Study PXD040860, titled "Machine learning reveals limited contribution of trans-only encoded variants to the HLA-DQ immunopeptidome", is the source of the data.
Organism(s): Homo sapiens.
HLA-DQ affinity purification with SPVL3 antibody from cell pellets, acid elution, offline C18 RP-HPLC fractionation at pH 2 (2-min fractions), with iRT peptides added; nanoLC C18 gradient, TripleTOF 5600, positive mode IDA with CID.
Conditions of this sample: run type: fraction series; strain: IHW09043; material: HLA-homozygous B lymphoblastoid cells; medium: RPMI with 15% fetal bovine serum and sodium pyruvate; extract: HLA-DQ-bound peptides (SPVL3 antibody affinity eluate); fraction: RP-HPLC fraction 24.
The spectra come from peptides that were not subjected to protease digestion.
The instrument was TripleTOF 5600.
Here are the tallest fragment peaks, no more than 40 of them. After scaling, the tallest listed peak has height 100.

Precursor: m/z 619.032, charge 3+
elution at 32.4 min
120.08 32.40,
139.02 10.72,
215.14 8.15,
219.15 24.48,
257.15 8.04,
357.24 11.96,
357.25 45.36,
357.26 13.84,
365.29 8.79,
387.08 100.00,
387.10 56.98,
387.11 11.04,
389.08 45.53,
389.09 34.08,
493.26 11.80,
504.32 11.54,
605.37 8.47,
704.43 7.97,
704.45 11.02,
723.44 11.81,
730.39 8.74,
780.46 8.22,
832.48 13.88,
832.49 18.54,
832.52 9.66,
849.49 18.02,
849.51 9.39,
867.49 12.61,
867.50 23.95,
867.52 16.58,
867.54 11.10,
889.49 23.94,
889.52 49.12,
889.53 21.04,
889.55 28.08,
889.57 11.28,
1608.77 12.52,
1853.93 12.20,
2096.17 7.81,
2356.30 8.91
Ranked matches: {"GPVKELVGSVGGAVTFPLK": "99%"}
Intensity explained: 28%
Backbone bonds with an ion: 9 of 18
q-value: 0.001
Precursor neutral mass: 1854.074 Da
What each peak is: Imm-F at 120.08, y(3) at 357.25, y(4) at 504.32, y(5) at 605.37, y(6) at 704.43, b(7) at 723.44, b(8) at 780.46, y(8) at 832.49, b(9)-H2O at 849.49, b(9) at 867.49, y(9) at 889.52